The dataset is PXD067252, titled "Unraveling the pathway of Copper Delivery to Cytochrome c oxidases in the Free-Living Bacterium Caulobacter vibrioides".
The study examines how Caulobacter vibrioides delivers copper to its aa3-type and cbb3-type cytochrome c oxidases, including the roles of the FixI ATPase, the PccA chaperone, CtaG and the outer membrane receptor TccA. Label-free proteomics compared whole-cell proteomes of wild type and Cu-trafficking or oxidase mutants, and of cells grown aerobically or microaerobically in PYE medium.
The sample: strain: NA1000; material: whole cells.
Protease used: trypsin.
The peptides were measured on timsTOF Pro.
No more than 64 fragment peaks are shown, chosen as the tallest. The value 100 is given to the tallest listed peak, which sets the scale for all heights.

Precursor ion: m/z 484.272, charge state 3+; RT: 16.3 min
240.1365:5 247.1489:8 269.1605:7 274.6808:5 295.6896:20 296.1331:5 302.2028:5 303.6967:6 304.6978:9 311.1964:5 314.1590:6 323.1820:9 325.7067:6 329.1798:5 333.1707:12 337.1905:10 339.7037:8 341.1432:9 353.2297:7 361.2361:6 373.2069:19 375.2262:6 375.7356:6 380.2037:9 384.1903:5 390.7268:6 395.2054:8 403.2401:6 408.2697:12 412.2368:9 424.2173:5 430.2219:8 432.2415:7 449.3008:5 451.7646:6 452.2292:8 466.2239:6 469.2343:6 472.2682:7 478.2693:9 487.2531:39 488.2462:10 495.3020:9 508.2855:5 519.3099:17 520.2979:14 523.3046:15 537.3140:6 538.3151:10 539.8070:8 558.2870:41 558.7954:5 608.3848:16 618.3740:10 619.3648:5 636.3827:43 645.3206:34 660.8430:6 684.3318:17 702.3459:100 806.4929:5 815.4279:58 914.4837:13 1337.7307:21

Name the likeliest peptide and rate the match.
LKGHTVIGSAGGPEK
Conf.: 0.99
Close rivals: none found

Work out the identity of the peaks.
[(269.16, "b5++"), (296.13, "internal GHT"), (314.16, "y7-H2O++"), (323.18, "internal KGH"), (329.18, "internal IGSA"), (341.14, "internal GGPE"), (373.21, "y3"), (395.21, "internal GHTV"), (430.22, "y4"), (469.23, "y5-H2O"), (478.27, "parent-H2O+++"), (487.25, "y5"), (519.31, "b5-H2O"), (520.30, "b5-NH3"), (537.31, "b5"), (539.81, "b12++"), (558.29, "y6"), (608.38, "a6"), (618.37, "b6-H2O"), (619.36, "b6-NH3"), (636.38, "b6"), (645.32, "y7"), (660.84, "y14-NH3++"), (684.33, "y8-H2O"), (702.35, "y8"), (806.49, "b8"), (815.43, "y9"), (914.48, "y10"), (1337.73, "y14")]

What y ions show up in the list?
y3, y4, y5, y6, y7, y8, y9, y10 and y14.

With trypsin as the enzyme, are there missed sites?
Missed cleavage count: 1; located after K2.

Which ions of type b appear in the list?
b5, b6, b8 and b12.